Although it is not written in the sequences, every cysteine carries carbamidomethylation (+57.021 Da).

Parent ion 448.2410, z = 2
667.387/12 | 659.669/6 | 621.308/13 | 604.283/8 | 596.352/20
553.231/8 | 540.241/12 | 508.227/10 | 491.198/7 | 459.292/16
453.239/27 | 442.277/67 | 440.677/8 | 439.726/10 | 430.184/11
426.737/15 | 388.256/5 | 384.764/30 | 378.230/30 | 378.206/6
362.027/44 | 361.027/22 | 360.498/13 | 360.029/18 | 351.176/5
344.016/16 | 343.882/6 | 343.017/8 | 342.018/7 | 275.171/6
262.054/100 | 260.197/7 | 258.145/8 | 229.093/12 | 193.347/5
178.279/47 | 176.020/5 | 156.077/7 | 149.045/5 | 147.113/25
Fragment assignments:
| m/z | ion |
|---|---|
| 147.113 | y1 |
| 229.093 | b2 |
| 258.145 | y2-NH3 |
| 275.171 | y2 |
| 351.176 | internal AAHA |
| 388.256 | y3 |
| 439.726 | precursor-NH3 2+ |
| 459.292 | y4 |
| 491.198 | b5-NH3 |
| 508.227 | b5 |
| 596.352 | y5 |
| 604.283 | b6-NH3 |
| 621.308 | b6 |
| 667.387 | y6 |
Best match: (carb)-NAAHAIQK (prob. 80%)
Precursor neutral mass: 894.467 Da

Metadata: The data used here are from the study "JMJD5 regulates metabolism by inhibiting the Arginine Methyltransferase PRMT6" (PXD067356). Species in the dataset: Homo sapiens and Mus musculus. Experimental condition: genotype: JMJD5 wild type. Cleavage enzyme: trypsin. For these measurements the instrument was Orbitrap Fusion Lumos and fragmentation was done by HCD.